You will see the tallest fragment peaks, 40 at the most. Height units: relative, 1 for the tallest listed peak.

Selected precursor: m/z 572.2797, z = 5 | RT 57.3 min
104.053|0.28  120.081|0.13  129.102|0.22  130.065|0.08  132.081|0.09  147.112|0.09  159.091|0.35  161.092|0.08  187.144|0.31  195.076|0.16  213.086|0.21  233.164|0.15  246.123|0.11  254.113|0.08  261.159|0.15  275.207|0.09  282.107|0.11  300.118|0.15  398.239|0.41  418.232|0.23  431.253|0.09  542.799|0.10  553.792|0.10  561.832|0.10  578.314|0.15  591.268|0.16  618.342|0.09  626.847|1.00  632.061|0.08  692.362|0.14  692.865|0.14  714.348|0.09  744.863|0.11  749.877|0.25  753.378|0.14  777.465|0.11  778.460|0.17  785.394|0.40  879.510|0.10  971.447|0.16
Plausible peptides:
* [Acetyl]-STSWSDRLQNAADMPANMDKHALKK [very likely]
Molecular formula: C120H193N37O40S2; Calculated mass: 2856.3647 Da; Precursor error: -0.9 ppm; Explained intensity: 53%; Bonds covered: 8 of 24; Organism: Homo sapiens; Precursor neutral mass: 2856.362 Da; Residues the ladder does not order: S1-A11, N17-L23
Identified fragments:
- y11++, 626.847
- y14++, 785.394
- W immonium, 159.091
- M immonium, 104.053
- y13++, 749.877
- y11+++, 418.232
- y1-H2O, 129.102
- b2-H2O, 213.086
- b3-H2O, 300.118
- y10++, 578.314
- y12++ M+1, 692.865
- y12++, 692.362
- y9++, 542.799
- y1, 147.112
- y2, 275.207

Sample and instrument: Organism of origin: Homo sapiens. Experimental condition: extract: whole proteome; method: triplex SILAC (light/medium/heavy), basic reversed-phase fractionation, Q Exactive; silac mix: light lenalidomide 1 uM, medium lenalidomide 10 uM, heavy DMSO; fraction: 11. Digestion enzyme: trypsin. The fragmentation method was HCD.